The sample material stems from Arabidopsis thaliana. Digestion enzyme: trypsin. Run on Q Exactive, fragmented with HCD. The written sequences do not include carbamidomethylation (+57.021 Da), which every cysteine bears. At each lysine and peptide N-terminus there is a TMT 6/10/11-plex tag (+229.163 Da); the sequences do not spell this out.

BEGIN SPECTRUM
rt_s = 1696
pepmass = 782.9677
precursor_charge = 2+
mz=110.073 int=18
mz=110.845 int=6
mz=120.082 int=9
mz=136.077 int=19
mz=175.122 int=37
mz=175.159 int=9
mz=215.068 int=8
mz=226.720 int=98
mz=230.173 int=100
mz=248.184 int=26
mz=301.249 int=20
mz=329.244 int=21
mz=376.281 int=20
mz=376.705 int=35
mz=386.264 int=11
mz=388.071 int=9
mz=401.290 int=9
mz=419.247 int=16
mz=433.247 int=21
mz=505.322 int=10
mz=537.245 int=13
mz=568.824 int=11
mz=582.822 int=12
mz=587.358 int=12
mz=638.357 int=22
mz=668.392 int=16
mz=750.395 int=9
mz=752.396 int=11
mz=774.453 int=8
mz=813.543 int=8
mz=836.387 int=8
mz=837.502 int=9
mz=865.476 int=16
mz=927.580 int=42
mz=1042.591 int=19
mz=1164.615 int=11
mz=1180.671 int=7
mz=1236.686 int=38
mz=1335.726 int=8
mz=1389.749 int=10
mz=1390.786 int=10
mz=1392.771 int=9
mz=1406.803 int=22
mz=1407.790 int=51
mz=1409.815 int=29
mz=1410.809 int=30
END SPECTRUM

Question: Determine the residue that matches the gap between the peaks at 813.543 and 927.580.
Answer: The spacing comes out at 114.037. That corresponds to asparagine (N), residue mass 114.043.

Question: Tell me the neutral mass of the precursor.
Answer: By the relation M = (m/z − 1.00728) × 2, M is 1563.921 Da.

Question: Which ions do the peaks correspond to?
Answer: 110.073 Imm-H, 175.122 y1, 230.173 cleaved tag, 301.249 a1, 329.244 b1, 386.264 b2, 401.290 y3, 433.247 b6^2, 505.322 b3-H2O, 582.822 b9^2, 587.358 y5, 638.357 b4, 752.396 b5, 774.453 p-NH3^2, 813.543 y7, 865.476 b6, 927.580 y8, 1042.591 y9, 1164.615 b9, 1236.686 y11, 1390.786 b11

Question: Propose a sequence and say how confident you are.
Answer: VGHDNLIGEIIR
Est. probability: 0.99

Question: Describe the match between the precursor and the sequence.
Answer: The calculated m/z comes out at 782.9541, for an error of +17.4 ppm.